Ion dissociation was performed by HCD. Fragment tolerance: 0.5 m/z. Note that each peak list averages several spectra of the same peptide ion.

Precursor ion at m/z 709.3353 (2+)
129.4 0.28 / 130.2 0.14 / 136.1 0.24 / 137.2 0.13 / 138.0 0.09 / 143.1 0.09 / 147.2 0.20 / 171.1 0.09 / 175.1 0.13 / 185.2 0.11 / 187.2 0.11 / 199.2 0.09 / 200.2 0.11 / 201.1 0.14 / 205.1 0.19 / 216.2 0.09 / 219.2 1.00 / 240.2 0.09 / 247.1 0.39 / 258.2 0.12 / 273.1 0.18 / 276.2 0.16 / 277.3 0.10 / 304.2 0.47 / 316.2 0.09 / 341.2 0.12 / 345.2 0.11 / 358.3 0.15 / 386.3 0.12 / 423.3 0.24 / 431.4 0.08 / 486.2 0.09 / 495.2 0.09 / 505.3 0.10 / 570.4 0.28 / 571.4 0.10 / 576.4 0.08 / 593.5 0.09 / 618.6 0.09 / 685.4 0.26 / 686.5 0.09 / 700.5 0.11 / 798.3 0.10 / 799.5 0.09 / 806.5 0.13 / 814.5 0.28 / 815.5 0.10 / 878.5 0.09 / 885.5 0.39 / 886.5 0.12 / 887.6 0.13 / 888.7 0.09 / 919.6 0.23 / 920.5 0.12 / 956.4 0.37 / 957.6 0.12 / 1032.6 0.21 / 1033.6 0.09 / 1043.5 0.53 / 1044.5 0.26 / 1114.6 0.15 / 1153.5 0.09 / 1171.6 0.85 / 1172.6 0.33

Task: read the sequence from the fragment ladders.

With a charge of 2+, the precursor at m/z 709.3353 amounts to 1416.656 Da as a neutral molecule.

In the y series, reading runs from the C-terminus and begins at water plus a proton (19.018):
y1 147.2: +128.2 = K/Q
y3 423.3: +276.1 = possibly E + F, or E + M(+15.99), or L/I + Y (order not shown)
y4 570.4: +147.1 = F
y5 685.4: +115.0 = D
y6 814.5: +129.1 = E
y7 885.5: +71.0 = A
y8 956.4: +70.9 = A
y9 1043.5: +87.1 = S
y10 1114.6: +71.1 = A
y11 1171.6: +57.0 = G
Delta (MH+ - last y): 246.1 = possibly D + M, or F + V, or M(+15.99) + V (order not shown)

For the b series, read from the N-terminus and start from a proton (1.007):
b2 247.1: +246.1 = possibly D + M, or F + V, or M(+15.99) + V (order not shown)
b3 304.2: +57.1 = G

What the steps support is [246.1 Da]GASAAEDF[276.1 Da](K/Q); they leave the rest open.

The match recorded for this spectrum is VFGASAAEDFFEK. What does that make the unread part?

- VF: calculated 246.137, observed 246.1
- FE: calculated 276.111, observed 276.1
The whole peptide comes to 1416.656 Da, against 1416.656 measured.

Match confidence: 99%
Peak labels: 147.2 y1 | 219.2 a2 | 247.1 b2 | 258.2 y2-H2O | 276.2 y2 or a3 | 304.2 b3 | 423.3 y3 | 505.3 a6 | 570.4 y4 | 571.4 y4 13C | 685.4 y5 | 686.5 y5 13C | 700.5 precursor-H2O++ | 814.5 y6 | 815.5 y6 13C | 885.5 y7 | 886.5 y7 13C | 956.4 y8 | 957.6 y8 13C | 1043.5 y9 | 1044.5 y9 13C | 1114.6 y10 | 1171.6 y11 | 1172.6 y11 13C